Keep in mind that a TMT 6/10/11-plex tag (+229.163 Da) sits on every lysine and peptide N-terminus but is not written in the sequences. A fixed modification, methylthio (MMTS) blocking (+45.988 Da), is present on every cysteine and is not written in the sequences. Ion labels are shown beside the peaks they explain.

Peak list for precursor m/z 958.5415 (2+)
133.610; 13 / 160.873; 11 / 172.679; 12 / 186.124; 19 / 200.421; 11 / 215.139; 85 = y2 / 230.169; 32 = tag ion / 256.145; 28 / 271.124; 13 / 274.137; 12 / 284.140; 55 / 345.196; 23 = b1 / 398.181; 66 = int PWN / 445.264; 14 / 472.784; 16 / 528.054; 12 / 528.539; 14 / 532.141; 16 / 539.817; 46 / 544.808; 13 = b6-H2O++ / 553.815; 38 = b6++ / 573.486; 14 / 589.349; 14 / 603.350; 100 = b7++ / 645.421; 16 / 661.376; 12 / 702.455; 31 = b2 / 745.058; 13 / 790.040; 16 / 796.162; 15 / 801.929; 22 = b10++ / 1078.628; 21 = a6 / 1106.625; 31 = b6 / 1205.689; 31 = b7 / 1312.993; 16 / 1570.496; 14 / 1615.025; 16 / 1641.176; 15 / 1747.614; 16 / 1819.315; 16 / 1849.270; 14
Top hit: DKPGSYVPWNVPV
Posterior probability: 0.99
Monoisotopic mass: 1915.0609 Da
Taxon: Oryctolagus cuniculus
Neutral mass: 1915.068 Da
Order taken from the database: P3-Y6, P8-N10, P12-V13

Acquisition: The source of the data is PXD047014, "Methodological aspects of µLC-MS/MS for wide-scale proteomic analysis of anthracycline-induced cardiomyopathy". Taxon: Oryctolagus cuniculus. Experimental condition: strain: New Zealand White; material: left ventricular myocardium; tmt channels: daunorubicin-treated and saline control, 3 animals each. The protease used was trypsin. Spectra were recorded on Q Exactive using HCD fragmentation.